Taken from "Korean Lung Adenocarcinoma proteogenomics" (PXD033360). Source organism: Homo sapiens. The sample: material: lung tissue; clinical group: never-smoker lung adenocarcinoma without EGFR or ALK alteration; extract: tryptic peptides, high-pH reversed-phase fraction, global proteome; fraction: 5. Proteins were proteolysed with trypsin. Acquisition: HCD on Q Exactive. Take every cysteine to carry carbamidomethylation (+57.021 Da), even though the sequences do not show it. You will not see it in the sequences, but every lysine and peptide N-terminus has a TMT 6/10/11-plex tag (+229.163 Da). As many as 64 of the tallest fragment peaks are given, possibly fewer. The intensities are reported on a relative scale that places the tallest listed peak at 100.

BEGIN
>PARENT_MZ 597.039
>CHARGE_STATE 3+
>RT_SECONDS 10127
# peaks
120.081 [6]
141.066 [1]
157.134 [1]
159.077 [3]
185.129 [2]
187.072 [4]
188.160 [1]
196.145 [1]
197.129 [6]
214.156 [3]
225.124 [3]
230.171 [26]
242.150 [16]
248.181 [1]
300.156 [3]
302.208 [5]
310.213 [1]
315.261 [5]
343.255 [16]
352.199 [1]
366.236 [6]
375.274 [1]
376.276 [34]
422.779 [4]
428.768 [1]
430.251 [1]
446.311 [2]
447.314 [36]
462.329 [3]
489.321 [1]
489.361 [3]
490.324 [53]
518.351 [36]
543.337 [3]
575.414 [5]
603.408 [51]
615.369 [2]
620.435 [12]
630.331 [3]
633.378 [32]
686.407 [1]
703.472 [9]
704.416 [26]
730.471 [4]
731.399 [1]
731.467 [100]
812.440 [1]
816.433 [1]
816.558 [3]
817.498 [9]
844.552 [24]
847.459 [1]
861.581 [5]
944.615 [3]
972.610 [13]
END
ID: LFLQLQLADAAK (0.99)
Modified residues: only the fixed ones | Chemical formula: C78[13C]8H143N17[15N]2O21 | Theoretical neutral mass: 1788.0915 Da | Intensity explained: 87% | Backbone bonds with an ion: 11 of 11 | Organism: Homo sapiens | Neutral mass: 1788.095 Da | Termini: one end was not made by the enzyme | Stretches of unproven order: none
Fragment annotation: 120.081: Imm-F; 157.134: int(LA-CO); 159.077: int(AD-CO); 185.129: int(LA); 187.072: int(AD); 214.156: int(LQ-CO); 230.171: cleaved tag; 242.150: int(LQ); 300.156: int(LAD); 315.261: a1; 343.255: b1; 376.276: y1; 447.314: y2; 462.329: a2; 490.324: b2; 518.351: y3; 575.414: a3; 603.408: b3; 615.369: y4-H2O; 633.378: y4; 686.407: y5-H2O; 703.472: a4; 704.416: y5; 731.467: b4; 816.558: a5; 817.498: y6; 844.552: b5; 944.615: a6; 972.610: b6